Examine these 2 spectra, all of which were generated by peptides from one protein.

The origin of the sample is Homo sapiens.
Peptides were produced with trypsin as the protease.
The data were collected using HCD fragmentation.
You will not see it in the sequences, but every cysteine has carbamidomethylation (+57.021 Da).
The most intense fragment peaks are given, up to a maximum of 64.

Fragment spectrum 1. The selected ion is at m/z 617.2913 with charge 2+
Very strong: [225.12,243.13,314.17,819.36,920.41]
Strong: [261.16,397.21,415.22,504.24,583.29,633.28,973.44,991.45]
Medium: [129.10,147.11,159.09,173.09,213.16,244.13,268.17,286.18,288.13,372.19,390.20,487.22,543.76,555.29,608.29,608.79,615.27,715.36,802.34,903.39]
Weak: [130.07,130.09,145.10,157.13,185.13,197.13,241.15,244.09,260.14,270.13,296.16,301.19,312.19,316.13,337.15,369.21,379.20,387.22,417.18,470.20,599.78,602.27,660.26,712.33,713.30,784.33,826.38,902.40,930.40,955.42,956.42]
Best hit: [+42.0106]-SLATWENENK
Conf.: 99%
Annotated peaks: y1 +K at 147.11, y2 +N at 261.16, y3 +E at 390.20, y4 +N at 504.24, y5 +E at 633.28, y6 +W at 819.36, y7 +T at 920.41, y8 +A at 991.45, b2 +[+42.0106]-SL at 243.13, b3 +A at 314.17, b4 +T at 415.22, y1-H2O at 129.10, y1-NH3 at 130.09, y3-H2O at 372.19, y5-H2O at 615.27, y6-NH3 at 802.34, y7-H2O at 902.40, y7-NH3 at 903.39, y9-H2O^2 at 543.76, b2-H2O at 225.12, b3-H2O at 296.16, b4-H2O at 397.21, b5-H2O at 583.29, b6-H2O at 712.33, b7-H2O at 826.38, b8-H2O at 955.42, a3 at 286.18, a4 at 387.22, p-H2O^2 at 608.29, int(AT-CO) at 145.10, int(LA-CO) at 157.13, int(AT) at 173.09, int(LA) at 185.13, int(EN) at 244.09, int(TW-CO) at 260.14, int(TW-H2O) at 270.13, int(TW) at 288.13, int(WE) at 316.13, int(TWE) at 417.18, immonium W at 159.09, p-H2O^2 isotope at 608.79

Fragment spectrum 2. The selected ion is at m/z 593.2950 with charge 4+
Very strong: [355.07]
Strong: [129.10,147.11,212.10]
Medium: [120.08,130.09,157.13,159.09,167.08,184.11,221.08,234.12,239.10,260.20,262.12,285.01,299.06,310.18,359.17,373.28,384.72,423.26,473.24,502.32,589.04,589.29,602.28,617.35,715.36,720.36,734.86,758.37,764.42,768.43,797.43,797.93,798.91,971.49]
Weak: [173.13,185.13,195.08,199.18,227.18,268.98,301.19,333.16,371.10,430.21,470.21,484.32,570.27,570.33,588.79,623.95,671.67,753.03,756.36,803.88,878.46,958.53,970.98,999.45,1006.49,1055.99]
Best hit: PNFAGTWKMRSSENFDELLK
Conf.: 99%
Annotated peaks: y1 +K at 147.11, y2 +L at 260.20, y3 +L at 373.28, y4 +E at 502.32, y5 +D at 617.35, y6 +F at 764.42, y7 +N at 878.46, y12^2 at 734.86, y13^2 +K at 798.91, y16^2 +GTW at 970.98, y17^2 +A at 1006.49, y18^3 +F at 720.36, y19^3 +N at 758.37, b2 +PN at 212.10, b3 +F at 359.17, b4 +A at 430.21, b14^2 at 803.88, b17^2 +FDE at 999.45, b18^2 +L at 1055.99, y1-H2O at 129.10, y1-NH3 at 130.09, y4-H2O at 484.32, b2-NH3 at 195.08, b5-NH3 at 470.21, b6-H2O at 570.27, b7-H2O at 756.36, a2 at 184.11, p-H2O^4 at 588.79, p-NH3^4 at 589.04, int(LL-CO) at 199.18, int(LL) at 227.18, int(NF-CO) at 234.12, int(NF) at 262.12, int(NFA) at 333.16, immonium F at 120.08, immonium W at 159.09, p-NH3^4 isotope at 589.29

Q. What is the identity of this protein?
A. Cellular retinoic acid-binding protein 1 (CRABP1, P29762).

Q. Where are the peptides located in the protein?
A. PNFAGTWKMRSSENFDELLK (2-21), SLATWENENK (84-93).

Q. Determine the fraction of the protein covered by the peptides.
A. A total of 30 of 137 residues (22%).